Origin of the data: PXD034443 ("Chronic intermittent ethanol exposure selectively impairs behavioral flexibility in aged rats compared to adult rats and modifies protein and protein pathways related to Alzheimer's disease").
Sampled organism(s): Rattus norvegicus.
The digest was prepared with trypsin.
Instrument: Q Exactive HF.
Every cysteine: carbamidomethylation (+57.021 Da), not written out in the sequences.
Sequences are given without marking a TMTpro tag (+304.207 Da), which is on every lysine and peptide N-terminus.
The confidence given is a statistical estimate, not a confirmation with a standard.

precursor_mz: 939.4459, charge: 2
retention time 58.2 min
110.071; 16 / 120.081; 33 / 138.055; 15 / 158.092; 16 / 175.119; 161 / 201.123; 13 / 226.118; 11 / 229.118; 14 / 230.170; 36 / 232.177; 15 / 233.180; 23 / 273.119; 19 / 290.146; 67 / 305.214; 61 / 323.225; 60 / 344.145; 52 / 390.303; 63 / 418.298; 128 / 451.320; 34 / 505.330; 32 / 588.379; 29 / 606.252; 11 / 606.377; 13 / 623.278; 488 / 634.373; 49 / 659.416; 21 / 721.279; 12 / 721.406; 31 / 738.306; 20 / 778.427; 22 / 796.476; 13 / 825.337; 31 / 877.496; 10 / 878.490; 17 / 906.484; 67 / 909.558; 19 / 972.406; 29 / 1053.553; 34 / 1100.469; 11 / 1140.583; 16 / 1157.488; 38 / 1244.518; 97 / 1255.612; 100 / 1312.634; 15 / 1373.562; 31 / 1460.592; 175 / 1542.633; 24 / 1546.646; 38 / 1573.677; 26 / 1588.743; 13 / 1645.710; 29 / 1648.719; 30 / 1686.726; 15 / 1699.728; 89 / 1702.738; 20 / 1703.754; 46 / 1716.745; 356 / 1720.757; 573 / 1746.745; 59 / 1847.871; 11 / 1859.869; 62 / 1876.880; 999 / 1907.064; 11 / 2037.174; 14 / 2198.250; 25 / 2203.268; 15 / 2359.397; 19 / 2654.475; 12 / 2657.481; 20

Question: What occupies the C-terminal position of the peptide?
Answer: Residue: arginine (R).

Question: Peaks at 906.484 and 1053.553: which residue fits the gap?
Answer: The residue matching the gap of 147.069 is phenylalanine (F), residue mass 147.068.

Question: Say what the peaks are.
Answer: 175.119 -> y1 +R, 290.146 -> y2 +D, 623.278 -> y5 +GFE, 738.306 -> y6 +D, 825.337 -> y7 +S, 972.406 -> y8 +F, 1100.469 -> y9 +Q, 1157.488 -> y10 +G, 1244.518 -> y11 +S, 1373.562 -> y12 +E, 1460.592 -> y13 +S, 418.298 -> b1 +I, 505.330 -> b2 +S, 634.373 -> b3 +E, 721.406 -> b4 +S, 778.427 -> b5 +G, 906.484 -> b6 +Q, 1053.553 -> b7 +F, 1140.583 -> b8 +S, 1255.612 -> b9 +D, 1312.634 -> b10 +G, 1588.743 -> b12 +FE, 158.092 -> y1-17, 273.119 -> y2-17, 606.252 -> y5-17, 721.279 -> y6-17, 390.303 -> a1, 606.377 -> a3, 878.490 -> a6, 120.081 -> F immonium, 305.214 -> cleaved tag

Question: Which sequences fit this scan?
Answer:
  ISESGQFSDGFEDR, 99%

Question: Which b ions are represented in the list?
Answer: b1, b2, b3, b4, b5, b6, b7, b8, b9, b10 and b12.

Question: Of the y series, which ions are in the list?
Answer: y1, y2, y5, y6, y7, y8, y9, y10, y11, y12 and y13.

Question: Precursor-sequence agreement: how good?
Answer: Calculated m/z: 939.4455; error: +0.5 ppm.